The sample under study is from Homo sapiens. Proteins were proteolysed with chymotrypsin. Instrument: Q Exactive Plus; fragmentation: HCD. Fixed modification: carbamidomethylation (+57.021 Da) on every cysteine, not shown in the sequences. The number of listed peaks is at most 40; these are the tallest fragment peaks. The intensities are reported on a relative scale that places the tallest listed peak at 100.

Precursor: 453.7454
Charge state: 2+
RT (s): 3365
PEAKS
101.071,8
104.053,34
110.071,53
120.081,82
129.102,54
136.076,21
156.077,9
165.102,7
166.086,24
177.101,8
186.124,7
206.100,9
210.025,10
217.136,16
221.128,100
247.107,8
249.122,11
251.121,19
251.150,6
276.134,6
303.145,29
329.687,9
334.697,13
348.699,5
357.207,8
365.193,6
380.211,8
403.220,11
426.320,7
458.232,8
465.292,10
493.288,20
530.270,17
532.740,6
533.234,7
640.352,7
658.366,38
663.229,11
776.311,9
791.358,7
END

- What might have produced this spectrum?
  1) TFKNLHF (prob. 0.99)

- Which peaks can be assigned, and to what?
  221.128 a2
120.081 imm(F)
110.071 imm(H)
658.366 y5
303.145 y2
166.086 y1
493.288 int KNLH
530.270 y4
403.220 y6++
249.122 b2
329.687 y5++
365.193 int NLH
251.150 int LH

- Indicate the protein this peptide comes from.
  Guanine nucleotide-binding protein G(o) subunit alpha (GNAO1, P09471), residues 191 to 197.